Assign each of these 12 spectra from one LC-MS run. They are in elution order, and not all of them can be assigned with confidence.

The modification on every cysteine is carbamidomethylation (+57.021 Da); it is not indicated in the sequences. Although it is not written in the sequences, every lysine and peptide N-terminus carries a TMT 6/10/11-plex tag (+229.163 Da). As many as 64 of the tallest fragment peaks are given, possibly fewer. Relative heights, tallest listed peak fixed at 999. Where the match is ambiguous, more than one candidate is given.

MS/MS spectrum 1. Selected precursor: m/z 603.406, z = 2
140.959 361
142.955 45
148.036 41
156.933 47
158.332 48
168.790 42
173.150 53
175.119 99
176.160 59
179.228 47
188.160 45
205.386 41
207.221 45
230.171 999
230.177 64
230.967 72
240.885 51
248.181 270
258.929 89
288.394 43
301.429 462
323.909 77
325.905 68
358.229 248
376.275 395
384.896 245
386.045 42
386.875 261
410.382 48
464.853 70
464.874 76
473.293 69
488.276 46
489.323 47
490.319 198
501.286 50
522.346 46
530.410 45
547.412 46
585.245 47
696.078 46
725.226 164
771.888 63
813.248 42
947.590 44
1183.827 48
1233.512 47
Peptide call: no confident match
Precursor neutral mass: 1204.797 Da

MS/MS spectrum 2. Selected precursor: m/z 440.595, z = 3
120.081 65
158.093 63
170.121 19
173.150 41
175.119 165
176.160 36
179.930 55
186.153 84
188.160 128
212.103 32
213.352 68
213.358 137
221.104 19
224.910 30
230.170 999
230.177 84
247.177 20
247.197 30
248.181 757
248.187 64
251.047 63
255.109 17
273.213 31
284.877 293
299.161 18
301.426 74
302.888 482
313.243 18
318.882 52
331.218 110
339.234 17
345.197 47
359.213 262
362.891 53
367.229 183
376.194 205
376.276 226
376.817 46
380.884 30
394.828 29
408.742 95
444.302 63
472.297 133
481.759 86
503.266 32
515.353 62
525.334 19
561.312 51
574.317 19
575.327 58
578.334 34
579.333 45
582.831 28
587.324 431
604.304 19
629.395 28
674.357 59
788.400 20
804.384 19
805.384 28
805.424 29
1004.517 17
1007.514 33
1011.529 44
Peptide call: ELDSNRK (prob. 0.90)
Protein match: GRIP and coiled-coil domain-containing protein 2 (Gcc2, Q8CHG3)
Location: 972-978
Precursor neutral mass: 1318.763 Da
Interpreted peaks:
230.17: intact tag
331.22: a1
359.21: b1
367.23: y4++
376.28: y1
444.30: a2
472.30: b2
515.35: y2-NH3
587.32: b3
629.40: y3-NH3
674.36: b4
788.40: b5

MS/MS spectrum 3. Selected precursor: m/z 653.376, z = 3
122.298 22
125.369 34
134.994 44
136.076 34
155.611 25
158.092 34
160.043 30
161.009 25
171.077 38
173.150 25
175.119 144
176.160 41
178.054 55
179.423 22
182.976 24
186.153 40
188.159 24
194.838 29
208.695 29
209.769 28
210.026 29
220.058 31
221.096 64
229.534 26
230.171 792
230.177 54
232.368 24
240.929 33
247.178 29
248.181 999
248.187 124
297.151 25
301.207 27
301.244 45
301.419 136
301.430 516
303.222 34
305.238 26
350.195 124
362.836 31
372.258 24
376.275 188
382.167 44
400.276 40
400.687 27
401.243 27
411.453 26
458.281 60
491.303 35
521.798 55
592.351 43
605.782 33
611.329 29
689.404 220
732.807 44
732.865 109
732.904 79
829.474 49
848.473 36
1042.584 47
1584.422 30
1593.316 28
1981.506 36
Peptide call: RSEGAVVNVQPTDK (prob. 0.85)
Protein match: Immunoglobulin superfamily member 3 (Igsf3, Q6ZQA6)
Location: 266-279
Precursor neutral mass: 1957.106 Da
Interpreted peaks:
230.17: intact tag
376.28: y1
491.30: y2
521.80: b8++
592.35: y3
689.40: y4
829.47: b6
1042.58: b8

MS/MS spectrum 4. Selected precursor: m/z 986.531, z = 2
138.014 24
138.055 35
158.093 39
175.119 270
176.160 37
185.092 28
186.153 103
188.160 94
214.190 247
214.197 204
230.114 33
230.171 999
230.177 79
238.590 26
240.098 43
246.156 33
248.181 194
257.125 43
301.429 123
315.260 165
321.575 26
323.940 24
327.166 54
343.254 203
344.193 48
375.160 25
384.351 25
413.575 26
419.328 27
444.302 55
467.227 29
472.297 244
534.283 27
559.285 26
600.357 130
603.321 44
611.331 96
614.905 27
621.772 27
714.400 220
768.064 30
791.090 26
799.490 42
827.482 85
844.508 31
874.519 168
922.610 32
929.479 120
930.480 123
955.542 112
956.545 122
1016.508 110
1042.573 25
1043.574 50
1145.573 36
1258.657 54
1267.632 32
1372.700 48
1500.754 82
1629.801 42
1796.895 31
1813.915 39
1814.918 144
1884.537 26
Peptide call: IEQNLQSPTQQQTAR isolated at M+1 (prob. 0.90)
Precursor neutral mass: 1971.047 Da (M+1 peak)
Interpreted peaks:
158.09: y1-NH3
175.12: y1
230.17: intact tag
246.16: y2
315.26: a1
327.17: int PTQ
343.25: b1
444.30: a2
472.30: b2
600.36: b3
603.32: y5
714.40: b4
799.49: a5
827.48: b5
929.48: y8
930.48: y8 M+1
955.54: b6
956.55: b6 M+1
1016.51: y9
1042.57: b7
1043.57: b7 M+1

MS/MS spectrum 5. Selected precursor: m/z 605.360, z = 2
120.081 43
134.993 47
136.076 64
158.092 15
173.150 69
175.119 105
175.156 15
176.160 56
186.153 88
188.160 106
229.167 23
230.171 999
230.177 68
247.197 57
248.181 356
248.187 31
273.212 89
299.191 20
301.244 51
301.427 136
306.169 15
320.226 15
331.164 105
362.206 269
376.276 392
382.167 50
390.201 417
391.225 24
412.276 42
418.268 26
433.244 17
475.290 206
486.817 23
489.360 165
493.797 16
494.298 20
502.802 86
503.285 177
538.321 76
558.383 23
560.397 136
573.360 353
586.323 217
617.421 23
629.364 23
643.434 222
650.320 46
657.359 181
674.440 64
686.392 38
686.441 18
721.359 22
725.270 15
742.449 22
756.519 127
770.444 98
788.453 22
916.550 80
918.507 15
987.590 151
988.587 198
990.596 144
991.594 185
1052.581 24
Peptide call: unidentified
Precursor neutral mass: 1208.705 Da

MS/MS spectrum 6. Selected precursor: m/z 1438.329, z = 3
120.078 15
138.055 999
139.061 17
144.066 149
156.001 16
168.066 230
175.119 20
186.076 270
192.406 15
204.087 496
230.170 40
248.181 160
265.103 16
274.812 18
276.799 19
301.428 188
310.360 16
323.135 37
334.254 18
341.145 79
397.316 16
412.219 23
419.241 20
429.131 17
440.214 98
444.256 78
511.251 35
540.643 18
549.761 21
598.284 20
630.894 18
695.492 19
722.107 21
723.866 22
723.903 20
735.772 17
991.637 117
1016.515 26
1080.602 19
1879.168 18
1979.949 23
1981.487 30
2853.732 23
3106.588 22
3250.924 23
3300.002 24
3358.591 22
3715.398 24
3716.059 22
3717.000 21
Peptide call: not identified
Precursor neutral mass: 4311.965 Da

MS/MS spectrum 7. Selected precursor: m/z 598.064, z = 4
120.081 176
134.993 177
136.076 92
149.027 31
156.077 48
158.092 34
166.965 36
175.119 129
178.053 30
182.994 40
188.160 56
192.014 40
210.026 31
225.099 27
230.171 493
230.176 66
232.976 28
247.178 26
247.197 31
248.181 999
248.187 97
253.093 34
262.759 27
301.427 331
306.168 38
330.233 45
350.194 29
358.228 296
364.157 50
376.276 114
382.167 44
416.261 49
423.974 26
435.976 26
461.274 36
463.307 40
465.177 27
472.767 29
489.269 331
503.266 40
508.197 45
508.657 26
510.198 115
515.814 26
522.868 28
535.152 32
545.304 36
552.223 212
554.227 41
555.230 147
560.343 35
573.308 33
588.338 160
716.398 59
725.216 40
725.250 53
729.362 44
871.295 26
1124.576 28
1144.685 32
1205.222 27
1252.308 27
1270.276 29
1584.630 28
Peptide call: QMVQEFDHDKQEAVAR (prob. 0.95)
Protein match: Centrosomal protein of 152 kDa (Cep152, A2AUM9)
Location: 645-660
Precursor neutral mass: 2388.227 Da
Interpreted peaks:
120.08: Imm-F
158.09: y1-NH3
175.12: y1
230.17: intact tag
330.23: a1
358.23: b1
416.26: y4
461.27: a2
489.27: b2
515.81: y7++
545.30: y5
560.34: a3
588.34: b3
716.40: b4

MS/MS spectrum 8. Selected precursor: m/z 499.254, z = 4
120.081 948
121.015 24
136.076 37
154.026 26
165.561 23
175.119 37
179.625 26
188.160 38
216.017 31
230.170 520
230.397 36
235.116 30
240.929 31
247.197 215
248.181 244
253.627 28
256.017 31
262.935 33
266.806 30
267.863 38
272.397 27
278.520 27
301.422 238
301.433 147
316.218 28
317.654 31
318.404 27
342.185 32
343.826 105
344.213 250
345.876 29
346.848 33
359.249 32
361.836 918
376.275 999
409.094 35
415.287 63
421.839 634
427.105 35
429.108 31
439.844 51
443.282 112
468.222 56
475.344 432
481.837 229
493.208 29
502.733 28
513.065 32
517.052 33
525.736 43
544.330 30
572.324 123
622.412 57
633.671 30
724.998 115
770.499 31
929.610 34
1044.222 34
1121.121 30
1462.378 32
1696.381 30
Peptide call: no peptide assigned
Precursor neutral mass: 1992.987 Da

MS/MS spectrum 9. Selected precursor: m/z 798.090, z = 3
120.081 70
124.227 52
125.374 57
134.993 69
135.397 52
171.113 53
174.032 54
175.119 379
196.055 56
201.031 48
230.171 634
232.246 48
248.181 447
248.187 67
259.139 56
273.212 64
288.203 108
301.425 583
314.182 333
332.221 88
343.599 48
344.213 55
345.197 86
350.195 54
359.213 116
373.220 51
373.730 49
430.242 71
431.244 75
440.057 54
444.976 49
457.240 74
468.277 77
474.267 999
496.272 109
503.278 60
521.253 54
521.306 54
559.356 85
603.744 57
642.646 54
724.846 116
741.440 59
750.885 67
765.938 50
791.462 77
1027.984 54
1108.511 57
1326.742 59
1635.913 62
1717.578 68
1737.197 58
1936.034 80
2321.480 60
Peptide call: unassigned
Precursor neutral mass: 2391.248 Da

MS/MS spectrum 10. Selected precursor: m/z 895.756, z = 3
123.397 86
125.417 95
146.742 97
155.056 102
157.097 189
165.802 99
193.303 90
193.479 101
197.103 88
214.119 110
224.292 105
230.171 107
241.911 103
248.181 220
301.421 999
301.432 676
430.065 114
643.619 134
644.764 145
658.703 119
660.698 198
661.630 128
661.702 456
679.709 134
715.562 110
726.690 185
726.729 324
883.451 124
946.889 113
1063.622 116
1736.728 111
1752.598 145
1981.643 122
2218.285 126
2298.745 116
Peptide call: not identified
Precursor neutral mass: 2684.246 Da

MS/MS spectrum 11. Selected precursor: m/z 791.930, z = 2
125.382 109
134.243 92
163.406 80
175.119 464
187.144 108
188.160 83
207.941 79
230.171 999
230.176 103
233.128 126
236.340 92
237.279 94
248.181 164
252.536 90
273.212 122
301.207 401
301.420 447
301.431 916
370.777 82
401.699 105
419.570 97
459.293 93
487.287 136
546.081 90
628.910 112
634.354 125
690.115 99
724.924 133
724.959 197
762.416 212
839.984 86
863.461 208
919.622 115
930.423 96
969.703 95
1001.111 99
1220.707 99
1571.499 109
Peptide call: AWFQTPYATIR (prob. 0.80)
Precursor neutral mass: 1581.845 Da
Interpreted peaks:
175.12: y1
230.17: intact tag
273.21: a1
301.21: b1
459.29: a2
487.29: b2
634.35: b3
762.42: b4
863.46: b5

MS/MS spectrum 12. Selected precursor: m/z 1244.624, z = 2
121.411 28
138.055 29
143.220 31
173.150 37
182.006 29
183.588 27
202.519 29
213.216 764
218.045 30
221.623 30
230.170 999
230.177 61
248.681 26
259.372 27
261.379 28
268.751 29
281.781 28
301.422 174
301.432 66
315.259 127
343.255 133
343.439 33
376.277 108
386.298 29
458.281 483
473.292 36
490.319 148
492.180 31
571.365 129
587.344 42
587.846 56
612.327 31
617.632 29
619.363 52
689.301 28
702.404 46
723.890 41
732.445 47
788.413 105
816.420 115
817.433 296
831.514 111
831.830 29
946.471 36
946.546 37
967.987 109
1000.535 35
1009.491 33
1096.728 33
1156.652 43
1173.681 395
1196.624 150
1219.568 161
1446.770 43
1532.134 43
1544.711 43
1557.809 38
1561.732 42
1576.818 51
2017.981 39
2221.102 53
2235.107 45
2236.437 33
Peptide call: unidentified
Precursor neutral mass: 2487.233 Da

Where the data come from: Sample: Mus musculus. Hippocampus extracted with RIPA; insoluble pellet in 8 M urea/2% SDS, in-gel digestion, TMT labeling, basic pH RP-HPLC into 80 fractions, 2.5 h C18 nanoLC gradient, Q Exactive HF data-dependent MS/MS. Experimental condition: run type: fraction series; material: hippocampus; time: 12 months of age; extract: RIPA-insoluble fraction (8 M urea, 2% SDS); tmt mix: wild type and N40K transgenic; fraction: 35. The enzyme used for digestion was trypsin. Fragmentation by HCD; spectra measured on Q Exactive HF.